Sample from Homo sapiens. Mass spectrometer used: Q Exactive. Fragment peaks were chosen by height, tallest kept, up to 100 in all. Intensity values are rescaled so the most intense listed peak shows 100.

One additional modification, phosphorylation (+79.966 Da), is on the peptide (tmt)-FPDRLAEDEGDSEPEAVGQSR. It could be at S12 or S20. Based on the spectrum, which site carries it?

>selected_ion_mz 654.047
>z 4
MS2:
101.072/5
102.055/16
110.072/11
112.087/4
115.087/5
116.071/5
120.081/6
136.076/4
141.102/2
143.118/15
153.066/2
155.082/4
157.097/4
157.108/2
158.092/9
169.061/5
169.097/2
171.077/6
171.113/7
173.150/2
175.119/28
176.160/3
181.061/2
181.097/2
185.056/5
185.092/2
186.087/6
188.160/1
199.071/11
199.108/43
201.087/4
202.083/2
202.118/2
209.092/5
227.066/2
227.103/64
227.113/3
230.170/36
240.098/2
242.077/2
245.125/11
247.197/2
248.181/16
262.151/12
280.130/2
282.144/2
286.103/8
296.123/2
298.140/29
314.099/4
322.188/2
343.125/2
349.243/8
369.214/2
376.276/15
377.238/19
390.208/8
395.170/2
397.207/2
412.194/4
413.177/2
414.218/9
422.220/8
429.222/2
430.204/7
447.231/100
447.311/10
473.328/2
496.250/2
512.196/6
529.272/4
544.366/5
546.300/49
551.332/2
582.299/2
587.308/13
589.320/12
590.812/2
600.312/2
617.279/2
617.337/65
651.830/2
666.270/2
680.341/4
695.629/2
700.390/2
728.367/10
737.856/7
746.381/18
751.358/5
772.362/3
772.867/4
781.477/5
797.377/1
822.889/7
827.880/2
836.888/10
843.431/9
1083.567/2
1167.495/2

S12, not S20, is consistent with y4+ at 447.231, y5+ at 546.300 and y6+ at 617.337. Position of the modification: S12. Written out: (tmt)-FPDRLAEDEGDS(ph)EPEAVGQSR.

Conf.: 0.99
What each peak is: {"447.23": "y4+", "617.34": "y6+", "227.10": "int(EP)", "546.30": "y5+", "199.11": "int(EP-CO)", "230.17": "whole tag", "298.14": "int(PEA)", "175.12": "y1+", "377.24": "b1+", "746.38": "y7+", "102.06": "imm. E", "143.12": "int(AV-CO)", "587.31": "b8++", "262.15": "y2+", "589.32": "b3+", "245.13": "y2-NH3+", "836.89": "b13-H3PO4++", "158.09": "y1-NH3+", "843.43": "y8+", "349.24": "a1+", "390.21": "y3+", "422.22": "y8++", "737.86": "b11++", "430.20": "y4-NH3+", "171.11": "int(AV)", "186.09": "int(GQ)", "120.08": "imm. F", "209.09": "int(EP-H2O)", "101.07": "imm. Q", "772.87": "b12-H3PO4++ 13C", "157.10": "int(VG)", "201.09": "int(AE)", "680.34": "b10++", "529.27": "y5-NH3+", "112.09": "imm. R-NH3", "772.36": "b12-H3PO4++", "651.83": "b9++", "397.21": "int(PEAV)", "429.22": "y4-H2O+", "600.31": "y6-NH3+", "280.13": "int(PEA-H2O)", "157.11": "y1-H2O+"}